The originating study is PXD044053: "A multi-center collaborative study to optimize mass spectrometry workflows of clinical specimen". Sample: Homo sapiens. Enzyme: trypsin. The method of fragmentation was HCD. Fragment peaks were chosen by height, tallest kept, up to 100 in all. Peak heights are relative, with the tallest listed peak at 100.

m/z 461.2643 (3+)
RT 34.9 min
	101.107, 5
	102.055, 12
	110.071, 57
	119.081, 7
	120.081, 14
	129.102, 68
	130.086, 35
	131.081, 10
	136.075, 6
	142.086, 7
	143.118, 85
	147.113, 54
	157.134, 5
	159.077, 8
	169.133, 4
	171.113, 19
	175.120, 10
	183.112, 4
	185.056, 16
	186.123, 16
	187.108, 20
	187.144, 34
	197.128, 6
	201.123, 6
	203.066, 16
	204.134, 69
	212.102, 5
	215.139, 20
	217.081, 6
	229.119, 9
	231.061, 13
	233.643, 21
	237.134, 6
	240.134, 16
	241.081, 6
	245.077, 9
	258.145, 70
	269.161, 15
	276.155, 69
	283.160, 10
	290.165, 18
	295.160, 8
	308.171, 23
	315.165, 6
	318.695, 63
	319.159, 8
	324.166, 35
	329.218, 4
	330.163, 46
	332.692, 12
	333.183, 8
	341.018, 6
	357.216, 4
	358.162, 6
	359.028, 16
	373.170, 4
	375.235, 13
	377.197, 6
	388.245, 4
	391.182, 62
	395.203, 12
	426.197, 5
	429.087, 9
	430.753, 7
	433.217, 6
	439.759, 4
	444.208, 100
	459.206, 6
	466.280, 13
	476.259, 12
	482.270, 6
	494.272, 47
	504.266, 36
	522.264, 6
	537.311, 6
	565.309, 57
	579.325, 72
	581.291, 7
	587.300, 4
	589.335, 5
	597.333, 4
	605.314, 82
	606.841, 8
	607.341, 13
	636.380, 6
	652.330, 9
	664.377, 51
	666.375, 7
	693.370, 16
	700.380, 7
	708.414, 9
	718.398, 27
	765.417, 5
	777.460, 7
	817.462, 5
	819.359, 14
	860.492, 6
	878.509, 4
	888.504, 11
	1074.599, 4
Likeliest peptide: AVHK[+58.0055]AVLTIDEK
Conf.: 0.75
Precursor neutral mass: 1380.771 Da
Fragment assignments: a2 (143.118); y5 (605.314); y2-H2O (258.145); y2 (276.155); y1-H2O (129.102); y3 (391.182); imm(H) (110.071); b5 (565.309); y1 (147.113); b6 (664.377); b4 (494.272); y4 (504.266); int(HK[+58.0055]) (324.166); y1-NH3 (130.086); int(LT-CO) (187.144); y6 (718.398); b3 (308.171); int(LT) (215.139); b2 (171.113); a4 (466.280); b6++ (332.692); b4-H2O (476.259); int(HK[+58.0055]A) (395.203); imm(E) (102.055); y8 (888.504); b5++ (283.160); int(ID) (229.119); int(DE) (245.077); b7 (777.460); b8-H2O++ (430.753); int(LT-H2O) (197.128); int(VH) (237.134); int(IDE) (358.162); b8-H2O (860.492); int(DE-CO) (217.081); int(ID-CO) (201.123); a6 (636.380); a5 (537.311); int(TIDE) (459.206); imm(K) (101.107); y7 (817.462); y5-H2O (587.300); y9 (1074.599); b8 (878.509); y10-H2O++ (597.333); y3-H2O (373.170); b8++ (439.759)